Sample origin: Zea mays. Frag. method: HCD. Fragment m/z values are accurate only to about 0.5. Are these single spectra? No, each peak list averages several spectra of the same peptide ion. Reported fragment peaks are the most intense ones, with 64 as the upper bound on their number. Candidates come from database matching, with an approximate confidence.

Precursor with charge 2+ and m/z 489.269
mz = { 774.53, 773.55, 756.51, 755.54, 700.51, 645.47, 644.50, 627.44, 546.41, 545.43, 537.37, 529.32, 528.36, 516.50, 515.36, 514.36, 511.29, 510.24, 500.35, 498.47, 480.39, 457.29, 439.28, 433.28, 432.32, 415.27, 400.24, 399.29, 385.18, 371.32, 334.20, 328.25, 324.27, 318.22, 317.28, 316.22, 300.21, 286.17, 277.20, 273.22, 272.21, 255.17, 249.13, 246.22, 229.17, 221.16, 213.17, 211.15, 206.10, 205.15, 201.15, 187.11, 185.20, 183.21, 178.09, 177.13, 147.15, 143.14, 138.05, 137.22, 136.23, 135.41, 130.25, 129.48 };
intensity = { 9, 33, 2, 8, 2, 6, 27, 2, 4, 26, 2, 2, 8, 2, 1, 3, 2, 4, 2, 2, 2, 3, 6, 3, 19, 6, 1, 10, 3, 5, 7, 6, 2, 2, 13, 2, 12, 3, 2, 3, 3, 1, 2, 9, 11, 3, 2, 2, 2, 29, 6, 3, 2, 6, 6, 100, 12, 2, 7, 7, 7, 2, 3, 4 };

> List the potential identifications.
GFEVIDAVK
Probability: 0.99
Competing matches: none close

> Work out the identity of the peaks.
147.15: y1; 177.13: a2; 187.11: b2-H2O; 205.15: b2; 229.17: y2-NH3; 246.22: y2; 273.22: y5++; 300.21: y3-NH3; 317.28: y3; 334.20: b3; 432.32: y4; 433.28: b4; 545.43: y5; 644.50: y6; 645.47: y6 isotope; 755.54: y7-H2O; 773.55: y7; 774.53: y7 isotope

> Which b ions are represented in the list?
b2, b3 and b4.

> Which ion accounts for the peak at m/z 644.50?
The peak at m/z 644.50 is the ion y6, which here means the last 6 residues (VIDAVK), charge 1+.